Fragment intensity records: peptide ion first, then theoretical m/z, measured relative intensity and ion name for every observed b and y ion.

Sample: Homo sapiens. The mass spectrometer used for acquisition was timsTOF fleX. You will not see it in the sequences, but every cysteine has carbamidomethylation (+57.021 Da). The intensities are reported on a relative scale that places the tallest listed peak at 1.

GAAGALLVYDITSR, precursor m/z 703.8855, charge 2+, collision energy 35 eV
- 816.461;0.198 "b9"
- 853.441;0.095 "y7"
- 931.488;0.233 "b10"
- 966.525;1.000 "y8"
- 1079.609;0.448 "y9"
- 1150.647;0.198 "y10"
- 1207.668;0.181 "y11"

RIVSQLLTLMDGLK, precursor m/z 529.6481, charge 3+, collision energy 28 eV
- 777.417;0.875 "y7"
- 810.520;0.179 "b7"
- 890.502;1.000 "y8"
- 1003.586;0.518 "y9"
- 1024.651;0.196 "b9"

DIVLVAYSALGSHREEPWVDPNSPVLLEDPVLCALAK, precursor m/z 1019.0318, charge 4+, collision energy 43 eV
- 769.437;0.190 "y14++"
- 774.440;0.079 "b7"
- 870.949;0.143 "b16++"
- 871.507;0.151 "y8"
- 918.500;0.140 "y17++"
- 919.476;0.043 "b17++"
- 932.509;0.165 "b9"
- 976.014;0.219 "y18++"
- 986.534;1.000 "y9"
- 1012.515;0.337 "b18++"
- 1025.548;0.190 "y19++"
- 1045.593;0.050 "b10"
- 1062.050;0.634 "b19++"
- 1115.577;0.226 "y10"
- 1118.588;0.179 "y20++"
- 1119.563;0.201 "b20++"
- 1225.111;0.100 "b22++"
- 1228.661;0.190 "y11"
- 1341.745;0.190 "y12"

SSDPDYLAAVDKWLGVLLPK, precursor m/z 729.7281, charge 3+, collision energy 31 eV
- 634.392;0.082 "y11++"
- 843.503;0.238 "y15++"
- 859.425;0.353 "b16++"
- 925.587;0.090 "y8"
- 949.543;1.000 "y17++"
- 1007.056;0.787 "y18++"
- 1050.572;0.320 "y19++"